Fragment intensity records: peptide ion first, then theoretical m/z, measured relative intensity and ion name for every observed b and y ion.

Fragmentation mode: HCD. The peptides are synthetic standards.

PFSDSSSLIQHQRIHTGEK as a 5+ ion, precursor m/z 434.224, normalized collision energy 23
147.113 428 <y(1)>
245.128 605 <b(2)>
332.160 754 <b(3)>
333.177 246 <y(3)>
369.200 325 <y(9)+++>
411.886 546 <y(10)+++>
420.738 128 <y(7)++>
434.225 4937 <y(4)>
447.187 3315 <b(4)>
449.581 6001 <y(11)+++>
484.767 778 <y(8)++>
487.276 5483 <y(12)+++>
516.286 10000 <y(13)+++>
534.219 1470 <b(5)>
545.297 2913 <y(14)+++>
553.297 2622 <y(9)++>
571.283 125 <y(5)>
574.308 316 <y(15)+++>
617.326 2856 <y(10)++>
621.251 361 <b(6)>
673.868 3267 <y(11)++>
708.284 364 <b(7)>
730.410 323 <y(12)++>
773.926 94 <y(13)++>

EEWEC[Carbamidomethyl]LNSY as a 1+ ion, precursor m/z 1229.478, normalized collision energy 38
182.081 885 <y(1)>
259.092 10000 <b(2)>
269.113 1556 <y(2)>
383.156 354 <y(3)>
445.172 5366 <b(3)>
574.214 2759 <b(4)>
734.245 446 <b(5)>
847.329 371 <b(6)>

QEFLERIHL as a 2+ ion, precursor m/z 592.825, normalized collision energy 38
132.102 2659 <y(1)>
258.108 2350 <b(2)>
269.161 6455 <y(2)>
382.245 574 <y(3)>
390.740 404 <y(6)++>
402.206 334 <b(6)++>
405.177 879 <b(3)>
458.748 594 <b(7)++>
464.274 940 <y(7)++>
538.346 3057 <y(4)>
667.389 6572 <y(5)>
780.473 6133 <y(6)>
803.405 1931 <b(6)>
916.489 598 <b(7)>
927.541 10000 <y(7)>
1056.584 2443 <y(8)>

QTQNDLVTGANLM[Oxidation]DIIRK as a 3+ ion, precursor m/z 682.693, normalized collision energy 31
147.113 1794 <y(1)>
230.114 2440 <b(2)>
303.214 1929 <y(2)>
396.226 412 <y(6)++>
416.298 1354 <y(3)>
452.768 486 <y(7)++>
509.789 1174 <y(8)++>
529.382 2017 <y(4)>
545.308 1230 <y(9)++>
573.819 3608 <y(10)++>
624.342 10000 <y(11)++>
644.409 2393 <y(5)>
673.877 6489 <y(12)++>
730.419 3218 <y(13)++>
787.932 1796 <y(14)++>
791.444 2759 <y(6)>
844.954 2375 <y(15)++>
904.528 1427 <y(7)>
908.983 2002 <y(16)++>
959.507 590 <y(17)++>
1018.571 2227 <y(8)>
1089.609 606 <y(9)>
1146.630 1898 <y(10)>
1247.678 3142 <y(11)>